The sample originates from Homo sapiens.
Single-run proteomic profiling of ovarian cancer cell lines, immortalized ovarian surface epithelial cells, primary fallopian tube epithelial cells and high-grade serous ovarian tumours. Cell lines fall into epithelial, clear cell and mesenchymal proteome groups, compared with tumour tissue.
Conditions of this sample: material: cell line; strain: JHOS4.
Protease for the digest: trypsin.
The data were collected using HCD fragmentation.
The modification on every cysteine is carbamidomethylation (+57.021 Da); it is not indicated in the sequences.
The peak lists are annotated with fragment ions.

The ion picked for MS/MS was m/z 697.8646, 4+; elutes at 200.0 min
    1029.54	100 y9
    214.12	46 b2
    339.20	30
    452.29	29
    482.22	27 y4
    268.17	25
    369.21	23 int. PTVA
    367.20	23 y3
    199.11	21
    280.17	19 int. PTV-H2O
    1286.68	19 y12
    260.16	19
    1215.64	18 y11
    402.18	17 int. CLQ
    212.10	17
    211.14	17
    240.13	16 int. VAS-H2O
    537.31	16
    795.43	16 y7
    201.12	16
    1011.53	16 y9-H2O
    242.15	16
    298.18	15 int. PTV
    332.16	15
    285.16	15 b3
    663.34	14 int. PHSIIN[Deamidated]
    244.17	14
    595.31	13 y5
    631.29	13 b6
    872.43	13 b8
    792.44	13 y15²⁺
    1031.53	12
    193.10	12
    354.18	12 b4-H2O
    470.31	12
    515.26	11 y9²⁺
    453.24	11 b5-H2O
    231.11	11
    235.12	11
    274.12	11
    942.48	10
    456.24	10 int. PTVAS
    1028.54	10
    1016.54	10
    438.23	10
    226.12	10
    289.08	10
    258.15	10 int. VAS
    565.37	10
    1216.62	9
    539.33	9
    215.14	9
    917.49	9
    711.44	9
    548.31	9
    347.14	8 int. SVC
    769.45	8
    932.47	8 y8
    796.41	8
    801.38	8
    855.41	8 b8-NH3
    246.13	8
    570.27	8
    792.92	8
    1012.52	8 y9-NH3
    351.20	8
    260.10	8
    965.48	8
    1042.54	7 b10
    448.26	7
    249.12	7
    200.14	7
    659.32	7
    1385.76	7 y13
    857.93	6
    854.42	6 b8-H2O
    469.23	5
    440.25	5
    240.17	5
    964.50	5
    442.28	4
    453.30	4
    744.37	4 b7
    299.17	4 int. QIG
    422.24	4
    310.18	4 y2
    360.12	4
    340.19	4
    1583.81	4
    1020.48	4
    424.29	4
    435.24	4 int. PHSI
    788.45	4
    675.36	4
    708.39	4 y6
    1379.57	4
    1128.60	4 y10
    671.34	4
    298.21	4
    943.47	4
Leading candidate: NVASVCLQIGYPTVASVPHSIIN[Deamidated]GYK (prob. 0.99)
Explained intensity: 48% | Organism: Homo sapiens | Observed mass: 2787.429 Da